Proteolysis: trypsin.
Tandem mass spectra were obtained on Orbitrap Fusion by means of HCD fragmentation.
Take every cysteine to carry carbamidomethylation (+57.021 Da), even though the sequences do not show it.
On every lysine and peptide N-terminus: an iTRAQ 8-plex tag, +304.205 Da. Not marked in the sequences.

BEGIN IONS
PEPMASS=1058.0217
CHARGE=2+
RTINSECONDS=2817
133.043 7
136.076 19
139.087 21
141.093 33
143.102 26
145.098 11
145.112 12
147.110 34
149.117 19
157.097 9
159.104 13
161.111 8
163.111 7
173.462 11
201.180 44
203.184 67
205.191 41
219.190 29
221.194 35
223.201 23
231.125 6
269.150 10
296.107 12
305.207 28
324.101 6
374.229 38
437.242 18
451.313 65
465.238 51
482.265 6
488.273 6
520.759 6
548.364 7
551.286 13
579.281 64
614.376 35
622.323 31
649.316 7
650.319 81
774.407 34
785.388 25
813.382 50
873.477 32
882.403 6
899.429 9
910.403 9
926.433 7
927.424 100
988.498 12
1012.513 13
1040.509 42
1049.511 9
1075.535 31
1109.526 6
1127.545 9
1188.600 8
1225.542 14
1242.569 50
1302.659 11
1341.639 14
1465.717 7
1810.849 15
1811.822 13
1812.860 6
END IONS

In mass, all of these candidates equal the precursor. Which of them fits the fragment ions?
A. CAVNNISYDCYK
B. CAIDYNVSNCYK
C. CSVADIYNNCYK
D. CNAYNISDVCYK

It is D, CNAYNISDVCYK. Matched fragment ions of the b and y series: 5 for A, 6 for B, 5 for C and 17 for D.

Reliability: firm, 99%
Annotation: y1 +K at 451.313, y2 +Y at 614.376, y3 +C at 774.407, y4 +V at 873.477, y5 +D at 988.498, y6 +S at 1075.535, y7 +I at 1188.600, y8 +N at 1302.659, y9 +Y at 1465.717, b1 +C at 465.238, b2 +N at 579.281, b3 +A at 650.319, b4 +Y at 813.382, b5 +N at 927.424, b6 +I at 1040.509, b7 +S at 1127.545, b8 +D at 1242.569, b9 +V at 1341.639, b5-NH3 at 910.403, b7-H2O at 1109.526, b8-NH3 at 1225.542, a1 at 437.242, a2 at 551.286, a3 at 622.323, a4 at 785.388, a5 at 899.429, a6 at 1012.513, parent-NH3++ at 1049.511, internal-CY-CO at 296.107, internal-CY at 324.101, imm. C(cam) at 133.043, imm. Y at 136.076